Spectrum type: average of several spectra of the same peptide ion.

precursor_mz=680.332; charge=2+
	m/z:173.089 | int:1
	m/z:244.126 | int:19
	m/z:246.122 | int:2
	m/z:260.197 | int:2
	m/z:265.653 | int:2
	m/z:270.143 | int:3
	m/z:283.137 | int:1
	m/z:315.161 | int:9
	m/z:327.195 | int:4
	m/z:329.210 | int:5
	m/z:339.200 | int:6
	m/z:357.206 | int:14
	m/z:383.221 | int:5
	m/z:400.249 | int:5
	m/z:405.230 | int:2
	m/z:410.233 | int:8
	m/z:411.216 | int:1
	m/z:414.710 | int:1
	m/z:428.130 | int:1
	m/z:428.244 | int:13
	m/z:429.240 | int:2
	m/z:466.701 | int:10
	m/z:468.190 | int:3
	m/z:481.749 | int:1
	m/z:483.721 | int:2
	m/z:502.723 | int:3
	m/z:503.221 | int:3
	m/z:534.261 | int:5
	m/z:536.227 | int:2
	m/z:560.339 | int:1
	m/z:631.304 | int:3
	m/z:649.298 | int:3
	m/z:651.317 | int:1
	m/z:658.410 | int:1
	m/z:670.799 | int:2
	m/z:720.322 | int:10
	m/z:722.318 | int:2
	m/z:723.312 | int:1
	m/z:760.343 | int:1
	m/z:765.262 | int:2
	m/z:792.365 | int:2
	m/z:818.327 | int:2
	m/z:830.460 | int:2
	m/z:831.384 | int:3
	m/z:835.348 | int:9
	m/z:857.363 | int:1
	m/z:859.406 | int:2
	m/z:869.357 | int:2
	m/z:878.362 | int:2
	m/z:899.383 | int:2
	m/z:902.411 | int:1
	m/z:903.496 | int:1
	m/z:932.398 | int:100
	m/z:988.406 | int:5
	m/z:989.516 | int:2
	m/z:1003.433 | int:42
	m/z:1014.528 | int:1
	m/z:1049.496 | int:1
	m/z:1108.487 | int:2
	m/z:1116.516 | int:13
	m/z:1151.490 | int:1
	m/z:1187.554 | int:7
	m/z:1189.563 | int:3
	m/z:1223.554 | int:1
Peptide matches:
1) TAALAPDADEVMR - 99%
Modified residues: none; Monoisotopic mass: 1358.6500 Da; Cleavages seen: 7 of 12; Stretches of unproven order: T1-A2, A8-D9, E10-R13
Peaks accounted for: 534.26 is y4, 720.32 is y6 +AD, 835.35 is y7 +D, 932.40 is y8 +P, 466.70 is y8^2+, 1003.43 is y9 +A, 1116.52 is y10 +L, 1187.55 is y11 +A, 173.09 is b2 +TA, 244.13 is b3 +A, 357.21 is b4 +L, 428.24 is b5 +A, 818.33 is y7-NH3, 339.20 is b4-H2O, 410.23 is b5-H2O, 329.21 is a4, 400.25 is a5, 327.20 is internal AALA, 429.24 is b5 isotope

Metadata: Sample organism: Zea mays. Ions fragmented via CID.